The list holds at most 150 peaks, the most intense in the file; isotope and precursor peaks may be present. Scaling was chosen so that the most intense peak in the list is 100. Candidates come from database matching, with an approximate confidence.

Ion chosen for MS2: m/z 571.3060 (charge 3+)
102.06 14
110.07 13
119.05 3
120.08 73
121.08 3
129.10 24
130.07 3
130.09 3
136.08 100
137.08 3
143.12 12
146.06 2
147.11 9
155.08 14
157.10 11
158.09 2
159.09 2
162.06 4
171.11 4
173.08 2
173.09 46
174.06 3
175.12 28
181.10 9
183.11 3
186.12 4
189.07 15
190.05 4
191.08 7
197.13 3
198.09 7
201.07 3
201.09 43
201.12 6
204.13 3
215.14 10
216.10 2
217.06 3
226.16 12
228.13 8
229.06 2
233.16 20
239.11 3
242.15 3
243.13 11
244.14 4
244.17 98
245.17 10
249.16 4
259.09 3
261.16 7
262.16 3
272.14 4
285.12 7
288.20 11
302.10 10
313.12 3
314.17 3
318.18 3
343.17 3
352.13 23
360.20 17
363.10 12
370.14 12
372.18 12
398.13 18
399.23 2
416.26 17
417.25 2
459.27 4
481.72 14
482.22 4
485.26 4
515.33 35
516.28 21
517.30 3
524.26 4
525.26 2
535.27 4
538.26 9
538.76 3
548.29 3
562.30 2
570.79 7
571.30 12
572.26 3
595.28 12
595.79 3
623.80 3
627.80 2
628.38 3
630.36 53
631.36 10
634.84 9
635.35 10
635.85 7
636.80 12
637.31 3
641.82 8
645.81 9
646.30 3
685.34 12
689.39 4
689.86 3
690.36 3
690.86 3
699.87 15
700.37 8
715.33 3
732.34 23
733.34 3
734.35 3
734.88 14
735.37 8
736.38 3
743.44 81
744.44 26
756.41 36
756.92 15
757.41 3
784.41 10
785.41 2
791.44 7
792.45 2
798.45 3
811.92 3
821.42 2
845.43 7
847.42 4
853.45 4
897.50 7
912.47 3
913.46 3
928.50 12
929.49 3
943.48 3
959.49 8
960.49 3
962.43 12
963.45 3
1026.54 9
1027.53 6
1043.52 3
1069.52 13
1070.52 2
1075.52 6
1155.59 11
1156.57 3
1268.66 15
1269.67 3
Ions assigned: 147.11 is y1+ | 244.17 is y2+ | 628.38 is y5+ | 791.44 is y6+ | 928.50 is y7+ | 635.35 is y10++ | 699.87 is y11++ | 756.41 is y12++ | 201.09 is b2+ | 314.17 is b3+ | 685.34 is b6+ | 784.41 is b7+ | 734.88 is b12++ | 129.10 is y1-H2O+ | 130.09 is y1-NH3+ | 226.16 is y2-H2O+ | 690.86 is y11-H2O++ | 173.09 is a2+ | 372.18 is internal ELE | 485.26 is internal LEEI | 102.06 is imm. E | 110.07 is imm. H | 136.08 is imm. Y | 137.08 is imm. Y isotope | 245.17 is y2+ isotope | 635.85 is y10++ isotope | 700.37 is y11++ isotope | 756.92 is y12++ isotope | 757.41 is y12++ 2nd isotope | 785.41 is b7+ isotope | 792.45 is y6+ isotope
Peptide call: AELEEIVHYLRDPK [0.99]
Modified residues: none
Monoisotopic mass: 1710.8941 Da
Mass error: +1.2 ppm
Backbone bonds with an ion: 9 of 13
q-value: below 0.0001
Observed mass: 1710.896 Da
Order taken from the database: A1-E2, E5-I6, L10-D12

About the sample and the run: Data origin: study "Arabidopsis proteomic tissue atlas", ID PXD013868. The analysed material came from Arabidopsis thaliana. Recorded for this sample: strain: Columbia-0; genotype: wild type. enzyme=trypsin. These are HCD spectra acquired on Q Exactive HF.